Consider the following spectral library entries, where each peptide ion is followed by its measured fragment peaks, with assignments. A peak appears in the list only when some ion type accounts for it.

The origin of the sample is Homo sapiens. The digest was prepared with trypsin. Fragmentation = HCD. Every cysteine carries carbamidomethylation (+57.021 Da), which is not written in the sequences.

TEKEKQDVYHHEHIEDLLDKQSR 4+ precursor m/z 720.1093
101.071	30	imm. Q
110.071	49	imm. H
136.076	51	imm. Y
175.118	32	y1+
203.102	38	a2+
259.656	27	y4++
390.209	36	y3+
430.254	62	y7++
518.305	60	y4+
540.610	28	y13+++
633.333	89	y5+
662.586	45	y21++++
662.835	50	y21++++ iso1
663.086	52	y21++++ iso2
673.649	100	b16+++
677.362	40	y11++
715.855	46	precursor-NH3++++
716.111	26	precursor-NH3++++ iso1
746.416	53	y6+
797.400	31	y19+++
810.410	51	y13++
831.387	29	b13++
840.413	29	y20+++
883.107	35	y21+++
1009.965	55	b16++
1066.502	28	b17++
1103.570	25	y9+
Confidence: 99%